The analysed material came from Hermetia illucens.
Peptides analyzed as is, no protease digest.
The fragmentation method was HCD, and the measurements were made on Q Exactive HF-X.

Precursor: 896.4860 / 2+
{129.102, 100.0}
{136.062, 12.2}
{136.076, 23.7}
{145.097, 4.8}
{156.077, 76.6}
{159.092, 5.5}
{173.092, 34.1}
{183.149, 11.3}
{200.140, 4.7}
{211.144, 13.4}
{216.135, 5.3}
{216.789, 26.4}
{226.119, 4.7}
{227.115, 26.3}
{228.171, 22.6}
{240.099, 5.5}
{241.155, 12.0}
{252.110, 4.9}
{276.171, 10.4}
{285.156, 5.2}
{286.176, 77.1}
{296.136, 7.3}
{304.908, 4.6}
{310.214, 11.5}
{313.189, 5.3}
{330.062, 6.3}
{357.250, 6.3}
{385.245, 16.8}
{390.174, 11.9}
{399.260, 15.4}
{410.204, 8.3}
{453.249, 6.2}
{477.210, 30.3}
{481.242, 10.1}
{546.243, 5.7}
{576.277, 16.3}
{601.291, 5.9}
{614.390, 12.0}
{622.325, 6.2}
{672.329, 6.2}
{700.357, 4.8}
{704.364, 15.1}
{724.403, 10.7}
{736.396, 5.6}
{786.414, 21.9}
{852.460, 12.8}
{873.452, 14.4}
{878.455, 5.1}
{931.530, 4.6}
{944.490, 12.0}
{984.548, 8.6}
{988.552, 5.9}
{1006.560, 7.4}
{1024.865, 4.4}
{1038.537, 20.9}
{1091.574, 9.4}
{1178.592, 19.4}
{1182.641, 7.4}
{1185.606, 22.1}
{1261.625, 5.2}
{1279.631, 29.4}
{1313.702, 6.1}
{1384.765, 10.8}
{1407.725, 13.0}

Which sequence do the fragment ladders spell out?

A neutral mass of 1790.957 Da follows from the precursor at m/z 896.4860 with charge 2+.

y series (read from the C-terminus; start 19.018, water plus a proton):
y1 156.077: +137.059 = H
y2 227.115: +71.038 = A
y3 390.174: +163.059 = Y
y4 477.210: +87.036 = S
y5 576.277: +99.067 = V
y7 786.414: +210.137 = a gap that fits L/I + P (order open)
y8 873.452: +87.038 = S
y9 944.490: +71.038 = A
y11 1178.592: +234.102 = a gap that fits A + Y, or F + S, or H + P (order open)
y12 1279.631: +101.039 = T
y13 1407.725: +128.094 = K
Last y -> MH+ (whole peptide): 384.24 = a gap of unknown composition

Here is the b series, read from the N-terminus and starting from a proton (1.007):
b2 173.092: +172.085 = a gap that fits A + T (order open)
b3 286.176: +113.084 = L/I
b4 385.245: +99.069 = V
b6 614.390: +229.145 = a gap that fits K + T (order open)
b? 1006.560: +392.170 = a gap of unknown composition

Putting the steps together: <gap 172.085>LVKT<gap 234.102>AS<gap 210.137>VSYAH. This is not a full sequence. Any L could be I.

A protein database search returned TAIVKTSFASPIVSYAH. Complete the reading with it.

Gap 172.085 -> TA (172.085)
Gap 234.102 -> SF (234.100)
Gap 210.137 -> PI (210.137)
The whole peptide comes to 1790.957 Da, against 1790.957 measured.

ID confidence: 0.99
Fragment assignments: b3+ at 286.176 | y1+ at 156.077 | b2+ at 173.092 | y4+ at 477.210 | y12+ at 1279.631 | y2+ at 227.115 | immonium Y at 136.076 | internal VK at 228.171 | y7+ at 786.414 | y11+ at 1178.592 | b4+ at 385.245 | y5+ at 576.277 | y13++ at 704.364 | y8+ at 873.452 | internal PI at 211.144 | y13+ at 1407.725 | y9+ at 944.490 | b6+ at 614.390 | y3+ at 390.174 | internal PIV at 310.214 | internal PI-CO at 183.149 | b14-H2O+ at 1384.765 | b10+ at 1006.560 | a4+ at 357.250 | b10-H2O+ at 988.552 | y12-H2O+ at 1261.625 | a2+ at 145.097